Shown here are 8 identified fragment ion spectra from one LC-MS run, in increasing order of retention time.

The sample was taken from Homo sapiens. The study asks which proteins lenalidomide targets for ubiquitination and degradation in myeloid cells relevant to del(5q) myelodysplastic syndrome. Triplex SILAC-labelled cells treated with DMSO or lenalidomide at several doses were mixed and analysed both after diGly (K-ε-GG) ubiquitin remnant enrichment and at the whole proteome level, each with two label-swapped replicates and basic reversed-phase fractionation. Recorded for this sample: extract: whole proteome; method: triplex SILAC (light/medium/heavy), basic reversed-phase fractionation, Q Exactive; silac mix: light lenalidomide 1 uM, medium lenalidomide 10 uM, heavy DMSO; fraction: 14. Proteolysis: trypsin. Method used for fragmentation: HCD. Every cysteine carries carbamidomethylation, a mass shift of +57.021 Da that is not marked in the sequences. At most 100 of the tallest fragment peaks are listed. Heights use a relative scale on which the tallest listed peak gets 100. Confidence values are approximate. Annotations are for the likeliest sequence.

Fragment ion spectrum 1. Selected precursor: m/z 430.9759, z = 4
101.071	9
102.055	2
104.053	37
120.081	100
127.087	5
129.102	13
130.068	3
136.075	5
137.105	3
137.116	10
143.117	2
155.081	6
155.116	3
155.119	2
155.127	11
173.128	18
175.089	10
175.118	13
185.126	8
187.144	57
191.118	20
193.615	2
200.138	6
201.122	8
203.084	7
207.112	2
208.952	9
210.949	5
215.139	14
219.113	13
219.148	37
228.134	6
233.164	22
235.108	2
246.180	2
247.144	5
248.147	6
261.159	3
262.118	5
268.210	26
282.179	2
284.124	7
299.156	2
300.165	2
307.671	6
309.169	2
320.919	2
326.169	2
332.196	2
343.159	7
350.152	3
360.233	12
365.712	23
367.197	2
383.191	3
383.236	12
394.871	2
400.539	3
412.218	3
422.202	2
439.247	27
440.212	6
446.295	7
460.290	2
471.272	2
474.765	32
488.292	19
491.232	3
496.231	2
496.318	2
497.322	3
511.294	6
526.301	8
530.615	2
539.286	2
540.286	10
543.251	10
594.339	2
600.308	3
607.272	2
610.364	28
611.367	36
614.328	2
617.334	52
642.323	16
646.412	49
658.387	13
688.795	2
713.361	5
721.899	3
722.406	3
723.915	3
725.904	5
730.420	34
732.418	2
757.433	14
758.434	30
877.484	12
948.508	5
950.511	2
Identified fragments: 175.118 y1 +R; 360.233 y3 +GK; 488.292 y4 +Q; 617.334 y5 +E; 309.169 y5^2+; 730.420 y6 +I; 365.712 y6^2+; 877.484 y7 +F; 439.247 y7^2+; 474.765 y8^2+ +A; 540.286 y9^2+ +M; 530.615 y14^3+; 543.251 b5; 642.323 b6 +V; 600.308 y5-NH3; 300.165 y5-H2O^2+; 299.156 b3-H2O; 614.328 a6; 284.124 int(GPE); 326.169 int(PEV); 332.196 int(AFI); 350.152 int(MAF); 383.191 int(GPEV); 412.218 int(KGPE); 101.071 Imm-Q; 102.055 Imm-E; 104.053 Imm-M; 120.081 Imm-F
Match: MKGPEVMAFIEQGKR
Conf.: 99%
Formula: C75H125N21O21S2 | Order not shown by the fragments: K2-E5, G13-K14

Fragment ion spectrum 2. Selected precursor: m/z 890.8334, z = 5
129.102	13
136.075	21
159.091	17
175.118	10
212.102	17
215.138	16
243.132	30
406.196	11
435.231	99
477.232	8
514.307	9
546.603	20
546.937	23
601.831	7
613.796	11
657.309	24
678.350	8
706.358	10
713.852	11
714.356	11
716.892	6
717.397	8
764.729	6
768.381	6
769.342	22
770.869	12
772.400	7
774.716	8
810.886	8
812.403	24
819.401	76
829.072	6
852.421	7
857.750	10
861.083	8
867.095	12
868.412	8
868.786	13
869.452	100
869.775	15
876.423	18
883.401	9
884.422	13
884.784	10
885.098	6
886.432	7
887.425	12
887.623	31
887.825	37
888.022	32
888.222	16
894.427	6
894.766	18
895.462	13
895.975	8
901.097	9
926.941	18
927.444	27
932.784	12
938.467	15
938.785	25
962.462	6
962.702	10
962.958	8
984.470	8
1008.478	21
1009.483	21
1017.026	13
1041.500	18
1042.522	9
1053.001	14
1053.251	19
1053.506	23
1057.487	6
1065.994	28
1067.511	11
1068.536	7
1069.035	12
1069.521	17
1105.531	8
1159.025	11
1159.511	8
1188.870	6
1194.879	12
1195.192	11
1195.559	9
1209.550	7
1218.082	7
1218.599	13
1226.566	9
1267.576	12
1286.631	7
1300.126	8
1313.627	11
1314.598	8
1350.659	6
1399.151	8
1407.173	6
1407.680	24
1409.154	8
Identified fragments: 175.118 y1 +R; 514.307 y4 +PNK; 772.400 y7 +GSN; 869.452 y8 +P; 435.231 y8^2+; 984.470 y9 +D; 1041.500 y10 +G; 1226.566 y12 +GQ; 613.796 y12^2+; 1313.627 y13 +S; 657.309 y13^2+; 713.852 y14^2+ +L; 770.869 y15^2+ +N; 819.401 y16^2+ +P; 546.603 y16^3+; 876.423 y17^2+ +N; 926.941 y18^2+ +T; 1008.478 y19^2+ +Y; 1065.994 y20^2+ +D; 1159.025 y21^2+ +W; 1209.550 y22^2+ +T; 243.132 b2 +IE; 406.196 b3 +Y; 477.232 b4 +A; 716.892 b12^2+; 1017.026 b17^2+; 678.350 b17^3+; 1218.082 b20^2+ +TWD; 812.403 b20^3+; 1407.173 b23^2+ +YTN; 852.421 y8-NH3; 810.886 y16-NH3^2+; 1057.487 y20-NH3^2+; 215.138 a2; 887.425 prec-NH3^5+; 212.102 int(NP); 136.075 Imm-Y; 159.091 Imm-W; 546.937 y16^3+ 13C; 714.356 y14^2+ 13C; 717.397 b12^2+ 13C; 887.623 prec-NH3^5+ 13C; 887.825 prec-NH3^5+ 13C2; 888.022 prec-NH3^5+ 13C3; 927.444 y18^2+ 13C
Match: IEYAKPTRLNVFKNDQDTWDYTNPNLSGQGDPGSNPNKR
Conf.: 99%
Formula: C193H293N57O65 | Order not shown by the fragments: I1-E2, K5-F12, K13-D17, G28-Q29, G33-N35, P36-K38

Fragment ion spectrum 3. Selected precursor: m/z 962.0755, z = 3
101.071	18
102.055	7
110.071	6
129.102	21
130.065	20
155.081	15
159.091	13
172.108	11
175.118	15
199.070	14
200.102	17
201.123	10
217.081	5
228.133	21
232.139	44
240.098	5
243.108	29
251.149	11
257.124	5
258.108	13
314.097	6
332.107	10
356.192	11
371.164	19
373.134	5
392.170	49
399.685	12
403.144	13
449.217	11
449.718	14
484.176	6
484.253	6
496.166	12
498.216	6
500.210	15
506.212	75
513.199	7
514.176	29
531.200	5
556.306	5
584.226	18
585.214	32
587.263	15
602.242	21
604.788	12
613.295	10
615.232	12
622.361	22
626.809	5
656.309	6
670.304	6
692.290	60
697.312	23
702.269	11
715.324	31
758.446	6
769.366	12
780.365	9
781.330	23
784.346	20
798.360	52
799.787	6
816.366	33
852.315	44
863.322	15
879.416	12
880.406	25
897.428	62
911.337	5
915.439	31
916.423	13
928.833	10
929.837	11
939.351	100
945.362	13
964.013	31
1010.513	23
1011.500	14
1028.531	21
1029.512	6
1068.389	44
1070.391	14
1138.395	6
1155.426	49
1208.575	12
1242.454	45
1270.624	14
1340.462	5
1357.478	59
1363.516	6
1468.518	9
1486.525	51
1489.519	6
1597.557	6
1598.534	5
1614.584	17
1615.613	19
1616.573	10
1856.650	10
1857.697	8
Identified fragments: 175.118 y1 +R; 232.139 y2 +G; 392.170 y3 +C; 506.212 y4 +N; 692.290 y5 +W; 852.315 y6 +C; 939.351 y7 +S; 1068.389 y8 +E; 1155.426 y9 +S; 1242.454 y10 +S; 1357.478 y11 +D; 1486.525 y12 +E; 1614.584 y13 +Q; 200.102 b2 +QA; 531.200 b5 +SED; 602.242 b6 +A; 715.324 b7 +L; 816.366 b8 +T; 915.439 b9 +V; 1028.531 b10 +I; 1270.624 b12 +NQ; 1138.395 y9-NH3; 1340.462 y11-NH3; 1468.518 y12-H2O; 1597.557 y13-NH3; 514.176 b5-NH3; 584.226 b6-H2O; 585.214 b6-NH3; 697.312 b7-H2O; 798.360 b8-H2O; 897.428 b9-H2O; 1010.513 b10-H2O; 1011.500 b10-NH3; 101.071 a1; 172.108 a2; 199.070 int(SE-H2O); 201.123 int(TV); 217.081 int(SE); 228.133 int(IN); 240.098 int(QE-H2O); 243.108 int(NQ); 257.124 int(QQ); 258.108 int(QE); 314.097 int(SED-H2O); 332.107 int(SED); 356.192 int(INQ); 371.164 int(NQQ); 373.134 int(QED); 403.144 int(ASED); 484.253 int(INQQ); 500.210 int(NQQE); 102.055 Imm-E; 159.091 Imm-W
Match: QASEDALTVINQQEDSSESCWNCGR
Conf.: 99%
Formula: C114H178N36O48S2 | Order not shown by the fragments: Q1-A2, S3-D5, N11-Q12

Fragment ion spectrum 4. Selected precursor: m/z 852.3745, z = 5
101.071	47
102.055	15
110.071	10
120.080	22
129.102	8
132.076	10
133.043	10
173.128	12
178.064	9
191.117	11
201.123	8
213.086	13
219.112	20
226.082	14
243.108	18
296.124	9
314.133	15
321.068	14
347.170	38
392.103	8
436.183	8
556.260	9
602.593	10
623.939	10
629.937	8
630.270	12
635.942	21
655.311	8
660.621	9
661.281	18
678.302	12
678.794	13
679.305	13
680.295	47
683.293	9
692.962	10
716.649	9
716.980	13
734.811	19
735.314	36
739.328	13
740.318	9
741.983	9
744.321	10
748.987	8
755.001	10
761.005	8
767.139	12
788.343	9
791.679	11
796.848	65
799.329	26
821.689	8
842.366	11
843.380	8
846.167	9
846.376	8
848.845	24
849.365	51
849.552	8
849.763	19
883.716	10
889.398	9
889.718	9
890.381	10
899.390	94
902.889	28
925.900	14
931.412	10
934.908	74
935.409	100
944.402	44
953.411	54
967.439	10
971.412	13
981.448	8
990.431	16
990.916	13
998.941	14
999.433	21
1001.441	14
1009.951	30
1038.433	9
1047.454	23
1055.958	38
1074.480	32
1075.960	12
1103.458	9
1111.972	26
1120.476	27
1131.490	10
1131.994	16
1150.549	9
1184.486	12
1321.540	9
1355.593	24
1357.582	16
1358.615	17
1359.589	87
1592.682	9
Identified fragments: 436.183 y3 +CEK; 1184.486 y10; 1321.540 y11 +H; 661.281 y11^2+; 734.811 y12^2+ +F; 799.329 y13^2+ +E; 899.390 y15^2+ +TV; 934.908 y16^2+ +A; 998.941 y17^2+ +Q; 1055.958 y18^2+ +N; 1120.476 y19^2+ +E; 889.398 y23^3+; 321.068 b2 +CC; 392.103 b3 +A; 739.328 b12^2+; 1592.682 b13 +D; 796.848 b13^2+; 902.889 b15^2+ +PD; 953.411 b16^2+ +T; 635.942 b16^3+; 1009.951 b17^2+ +L; 1074.480 b18^2+ +E; 716.649 b18^3+; 1131.490 b19^2+ +N; 129.102 y1-H2O; 890.381 y15-H2O^2+; 925.900 y16-H2O^2+; 990.431 y17-NH3^2+; 1047.454 y18-NH3^2+; 1111.972 y19-NH3^2+; 788.343 b13-NH3^2+; 944.402 b16-H2O^2+; 1001.441 b17-NH3^2+; 133.043 a1; 173.128 int(TV-CO); 201.123 int(TV); 213.086 int(DP); 243.108 int(NQ); 296.124 int(PDT-H2O); 314.133 int(PDT); 556.260 int(PDTLE); 101.071 Imm-Q; 102.055 Imm-E; 110.071 Imm-H; 120.080 Imm-F; 716.980 b18^3+ 13C; 935.409 y16^2+ 13C; 1131.994 b19^2+ 13C
Match: CCAEEDKKTEILDPDTLENQATVEFHSGDKTMECEK
Conf.: 90%
Formula: C174H277N47O69S4 | Order not shown by the fragments: E4-L12, P14-D15, T22-V23, S27-E33, C34-K36

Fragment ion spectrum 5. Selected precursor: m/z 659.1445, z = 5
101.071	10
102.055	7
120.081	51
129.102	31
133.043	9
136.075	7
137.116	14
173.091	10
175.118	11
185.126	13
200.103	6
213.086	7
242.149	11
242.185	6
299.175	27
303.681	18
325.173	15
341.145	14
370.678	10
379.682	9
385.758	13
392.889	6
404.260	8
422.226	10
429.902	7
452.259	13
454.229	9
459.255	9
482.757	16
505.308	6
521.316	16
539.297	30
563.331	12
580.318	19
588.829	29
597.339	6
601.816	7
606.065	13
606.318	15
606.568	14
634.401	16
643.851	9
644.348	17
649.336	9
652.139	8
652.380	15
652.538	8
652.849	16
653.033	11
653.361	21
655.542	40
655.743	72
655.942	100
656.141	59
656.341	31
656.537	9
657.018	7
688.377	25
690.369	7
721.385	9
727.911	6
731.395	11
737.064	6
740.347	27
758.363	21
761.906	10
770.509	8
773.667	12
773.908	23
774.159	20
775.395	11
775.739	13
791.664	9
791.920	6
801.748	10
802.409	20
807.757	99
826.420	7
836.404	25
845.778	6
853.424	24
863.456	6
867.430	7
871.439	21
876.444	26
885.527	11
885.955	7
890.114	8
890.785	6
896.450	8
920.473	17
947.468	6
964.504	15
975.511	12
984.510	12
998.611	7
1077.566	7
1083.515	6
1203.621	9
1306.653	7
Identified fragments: 175.118 y1 +R; 404.260 y3 +TK; 505.308 y4 +T; 303.681 y5^2+ +T; 721.385 y6 +D; 836.404 y7 +D; 964.504 y8 +K; 482.757 y8^2+; 539.297 y9^2+ +L; 588.829 y10^2+ +V; 392.889 y10^3+; 652.849 y11^2+ +Q; 688.377 y12^2+ +A; 459.255 y12^3+; 761.906 y13^2+ +F; 920.473 y16^2+ +DTT; 984.510 y17^2+ +K; 737.064 y19^3+ +QL; 775.395 y20^3+ +D; 807.757 y21^3+ +P; 758.363 b6; 379.682 b6^2+; 871.439 b7 +L; 1083.515 b9 +PD; 947.468 y8-NH3; 643.851 y11-H2O^2+; 644.348 y11-NH3^2+; 975.511 y17-H2O^2+; 452.259 b4-H2O; 580.318 b5-H2O; 740.347 b6-H2O; 370.678 b6-H2O^2+; 853.424 b7-H2O; 1306.653 b11-H2O; 876.444 b15-H2O^2+; 102.055 a1; 173.091 a2; 655.542 prec-H2O^5+; 655.743 prec-NH3^5+; 185.126 int(AL); 200.103 int(AQ); 213.086 int(PD); 242.149 int(QL); 242.185 int(LK); 341.145 int(PDQ); 454.229 int(LPDQ); 101.071 Imm-Q; 120.081 Imm-F; 133.043 Imm-C(cam); 655.942 prec-NH3^5+ 13C; 656.141 prec-NH3^5+ 13C2; 656.341 prec-NH3^5+ 13C3
Match: EALRQCLPDQLKDTTFAQVLKDDTTTKR
Conf.: 99%
Formula: C140H235N41O48S | Order not shown by the fragments: E1-C6, Q10-L11, D13-T15, T26-K27

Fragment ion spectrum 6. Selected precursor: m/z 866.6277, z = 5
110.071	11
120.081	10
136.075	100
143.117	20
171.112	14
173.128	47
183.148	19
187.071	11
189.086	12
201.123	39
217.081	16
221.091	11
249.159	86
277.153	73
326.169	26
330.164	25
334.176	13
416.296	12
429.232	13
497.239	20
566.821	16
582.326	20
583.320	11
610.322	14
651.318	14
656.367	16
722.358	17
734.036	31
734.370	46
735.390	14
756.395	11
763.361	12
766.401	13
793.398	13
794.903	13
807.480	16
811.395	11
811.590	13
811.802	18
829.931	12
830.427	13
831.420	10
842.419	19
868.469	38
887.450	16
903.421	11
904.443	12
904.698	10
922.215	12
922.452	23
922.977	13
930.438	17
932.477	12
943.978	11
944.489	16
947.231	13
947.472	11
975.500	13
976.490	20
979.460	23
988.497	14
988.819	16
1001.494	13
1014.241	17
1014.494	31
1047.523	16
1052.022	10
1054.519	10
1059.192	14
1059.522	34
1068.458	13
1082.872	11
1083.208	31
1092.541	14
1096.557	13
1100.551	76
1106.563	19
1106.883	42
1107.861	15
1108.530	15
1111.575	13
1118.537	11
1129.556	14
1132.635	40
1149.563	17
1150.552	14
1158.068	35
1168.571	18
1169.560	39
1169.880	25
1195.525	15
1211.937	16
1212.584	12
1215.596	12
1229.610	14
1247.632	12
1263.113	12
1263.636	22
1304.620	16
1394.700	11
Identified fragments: 416.296 y3 +KLR; 807.480 y6 +YLD; 1132.635 y9 +PEV; 566.821 y9^2+; 766.401 y12^2+ +HFD; 830.427 y14^2+ +GA; 887.450 y15^2+ +N; 943.978 y16^2+ +L; 1001.494 y17^2+ +D; 1052.022 y18^2+ +T; 1100.551 y19^2+ +P; 734.036 y19^3+; 1158.068 y20^2+ +D; 1263.113 y22^2+ +PL; 842.419 y22^3+; 1059.192 y29^3+; 1082.872 y30^3+ +A; 1106.563 y31^3+ +A; 1149.563 y32^3+ +E; 1168.571 y33^3+ +G; 811.395 y38^5+; 277.153 b2 +LY; 497.239 b4 +YG; 610.322 b5 +L; 793.398 y13-NH3^2+; 249.159 a2; 582.326 a5; 326.169 int(DPL); 330.164 int(LSE); 334.176 int(YGL); 110.071 Imm-H; 120.081 Imm-F; 136.075 Imm-Y; 734.370 y19^3+ 13C; 811.590 y38^5+ 13C; 1059.522 y29^3+ 13C; 1083.208 y30^3+ 13C
Match: LYYGLSEGEAAGRPAGPDPLDPTDLNGAHFDPEVYLDKLR
Conf.: 99%
Formula: C194H290N50O63 | Order not shown by the fragments: L1-Y2, Y3-G4, S6-E7, G12-D18, P19-L20, G27-A28, H29-D31, P32-V34, Y35-D37, K38-R40

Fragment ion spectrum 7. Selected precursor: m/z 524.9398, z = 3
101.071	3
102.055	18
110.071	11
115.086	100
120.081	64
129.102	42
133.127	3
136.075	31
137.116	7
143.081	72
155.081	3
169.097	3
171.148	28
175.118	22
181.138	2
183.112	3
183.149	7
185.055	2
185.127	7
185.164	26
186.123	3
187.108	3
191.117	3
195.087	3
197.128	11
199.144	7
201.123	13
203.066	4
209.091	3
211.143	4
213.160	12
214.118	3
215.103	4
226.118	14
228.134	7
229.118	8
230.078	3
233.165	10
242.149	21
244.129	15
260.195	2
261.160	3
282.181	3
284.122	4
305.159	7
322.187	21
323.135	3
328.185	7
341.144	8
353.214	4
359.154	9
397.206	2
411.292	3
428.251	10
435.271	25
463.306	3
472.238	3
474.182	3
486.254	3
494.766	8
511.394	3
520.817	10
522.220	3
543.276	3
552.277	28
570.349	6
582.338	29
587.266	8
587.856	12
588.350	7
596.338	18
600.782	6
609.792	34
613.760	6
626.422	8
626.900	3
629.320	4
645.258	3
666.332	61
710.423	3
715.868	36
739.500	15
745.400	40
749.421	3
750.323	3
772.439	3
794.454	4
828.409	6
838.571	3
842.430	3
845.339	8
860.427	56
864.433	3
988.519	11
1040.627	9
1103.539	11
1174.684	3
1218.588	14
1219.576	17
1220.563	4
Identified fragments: 175.118 y1 +R; 322.187 y2 +F; 435.271 y3 +L; 582.338 y4 +F; 745.400 y5 +Y; 860.427 y6 +D; 988.519 y7 +K; 494.766 y7^2+; 1103.539 y8 +D; 552.277 y8^2+; 609.792 y9^2+ +D; 666.332 y10^2+ +L; 715.868 y11^2+ +V; 143.081 b1 +(carb)-V; 242.149 b2 +V; 828.409 b7; 305.159 y2-NH3; 486.254 y7-NH3^2+; 543.276 y8-H2O^2+; 600.782 y9-H2O^2+; 115.086 a1; 185.164 int(VL-CO); 201.123 int(LD-CO); 213.160 int(VL); 229.118 int(LD); 233.165 int(FL-CO); 244.129 int(DK); 261.160 int(FL); 328.185 int(VLD); 359.154 int(DDK); 472.238 int(LDDK); 474.182 int(DDKD); 522.220 int(DKDY); 120.081 Imm-F; 136.075 Imm-Y
Match: (carb)-VVLDDKDYFLFR
Conf.: 99%
Formula: C74H109N17O21 | Order not shown by the fragments: none

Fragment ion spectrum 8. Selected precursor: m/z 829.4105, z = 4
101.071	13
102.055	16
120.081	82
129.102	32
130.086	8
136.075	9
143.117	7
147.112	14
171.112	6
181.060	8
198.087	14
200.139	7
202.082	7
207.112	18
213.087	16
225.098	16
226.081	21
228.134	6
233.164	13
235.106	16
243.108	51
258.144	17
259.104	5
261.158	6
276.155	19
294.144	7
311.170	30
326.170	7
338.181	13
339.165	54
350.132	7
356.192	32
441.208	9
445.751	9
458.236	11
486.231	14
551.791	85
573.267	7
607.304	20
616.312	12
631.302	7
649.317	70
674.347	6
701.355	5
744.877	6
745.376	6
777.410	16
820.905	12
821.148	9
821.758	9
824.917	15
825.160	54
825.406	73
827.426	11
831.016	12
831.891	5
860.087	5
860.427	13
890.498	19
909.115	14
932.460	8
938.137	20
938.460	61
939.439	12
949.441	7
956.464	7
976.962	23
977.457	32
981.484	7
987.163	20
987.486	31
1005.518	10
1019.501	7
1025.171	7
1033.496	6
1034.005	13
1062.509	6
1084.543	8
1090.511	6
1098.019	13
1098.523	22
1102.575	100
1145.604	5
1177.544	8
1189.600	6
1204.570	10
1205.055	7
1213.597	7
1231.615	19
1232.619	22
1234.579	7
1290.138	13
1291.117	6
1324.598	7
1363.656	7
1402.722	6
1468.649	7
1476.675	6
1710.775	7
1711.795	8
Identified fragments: 147.112 y1 +K; 276.155 y2 +E; 649.317 y5 +PFE; 777.410 y6 +K; 890.498 y7 +I; 445.751 y7^2+; 1005.518 y8 +D; 1102.575 y9 +P; 551.791 y9^2+; 1231.615 y10 +E; 616.312 y10^2+; 701.355 y12^2+ +GI; 744.877 y13^2+ +S; 932.460 y16^2+ +LDF; 821.758 y21^3+; 860.087 y22^3+ +D; 909.115 y23^3+ +F; 938.137 y24^3+ +S; 243.108 b2 +QN; 356.192 b3 +L; 129.102 y1-H2O; 130.086 y1-NH3; 258.144 y2-H2O; 631.302 y5-H2O; 1213.597 y10-H2O; 607.304 y10-H2O^2+; 225.098 b2-H2O; 226.081 b2-NH3; 338.181 b3-H2O; 339.165 b3-NH3; 486.231 b4-NH3; 573.267 b5-NH3; 831.891 b14-NH3^2+; 976.962 b17-H2O^2+; 977.457 b17-NH3^2+; 1033.496 b18-H2O^2+; 1034.005 b18-NH3^2+; 1098.019 b19-H2O^2+; 1098.523 b19-NH3^2+; 101.071 a1; 824.917 prec-H2O^4+; 825.160 prec-NH3^4+; 143.117 int(GI-CO); 171.112 int(GI); 200.139 int(NL-CO); 207.112 int(FS-CO); 213.087 int(PD); 228.134 int(NL); 233.164 int(LF-CO); 235.106 int(FS); 261.158 int(LF); 326.170 int(PDI); 350.132 int(SFD); 102.055 Imm-E; 120.081 Imm-F; 745.376 y13^2+ 13C; 825.406 prec-NH3^4+ 13C; 860.427 y22^3+ 13C; 1232.619 y10 13C
Match: QNLFSFDSEVQRLDFSGIEPDIKPFEEK
Conf.: 99%
Formula: C150H224N36O49 | Order not shown by the fragments: Q1-N2, S8-R12, L13-F15, G17-I18, P24-E26